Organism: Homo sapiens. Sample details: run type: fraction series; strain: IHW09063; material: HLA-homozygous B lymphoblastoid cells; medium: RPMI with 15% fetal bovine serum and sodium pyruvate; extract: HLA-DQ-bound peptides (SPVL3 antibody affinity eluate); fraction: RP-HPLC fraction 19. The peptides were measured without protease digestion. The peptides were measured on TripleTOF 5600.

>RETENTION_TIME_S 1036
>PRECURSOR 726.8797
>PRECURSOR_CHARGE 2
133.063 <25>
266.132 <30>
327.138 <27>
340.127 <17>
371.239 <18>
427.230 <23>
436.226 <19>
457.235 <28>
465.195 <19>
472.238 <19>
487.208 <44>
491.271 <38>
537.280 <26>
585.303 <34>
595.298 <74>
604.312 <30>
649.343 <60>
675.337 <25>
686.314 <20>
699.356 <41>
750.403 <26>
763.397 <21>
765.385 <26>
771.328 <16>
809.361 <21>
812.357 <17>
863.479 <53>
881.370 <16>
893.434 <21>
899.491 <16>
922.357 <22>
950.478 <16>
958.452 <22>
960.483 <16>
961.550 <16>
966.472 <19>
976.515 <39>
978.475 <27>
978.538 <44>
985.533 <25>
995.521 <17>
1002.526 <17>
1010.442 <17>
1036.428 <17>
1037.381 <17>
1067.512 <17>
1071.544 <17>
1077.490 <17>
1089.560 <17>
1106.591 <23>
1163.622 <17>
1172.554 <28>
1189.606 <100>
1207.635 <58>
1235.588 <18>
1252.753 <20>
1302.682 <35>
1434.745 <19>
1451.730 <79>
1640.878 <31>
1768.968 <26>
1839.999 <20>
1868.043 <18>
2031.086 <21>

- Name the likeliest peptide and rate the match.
  NVGLHQTLDQTLN, firm

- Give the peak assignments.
  133.063 y1, 649.343 b6, 750.403 b7, 863.479 b8, 978.475 b9, 1106.591 b10, 1207.635 b11, 604.312 b11 2+, 457.235 y4-H2O, 686.314 y6-NH3, 960.483 b9-H2O, 1089.560 b10-NH3, 1189.606 b11-H2O, 595.298 b11-H2O 2+, 1302.682 b12-H2O

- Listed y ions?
  y1.

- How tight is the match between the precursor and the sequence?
  Calculated m/z 726.8757 implies an error of +5.5 ppm.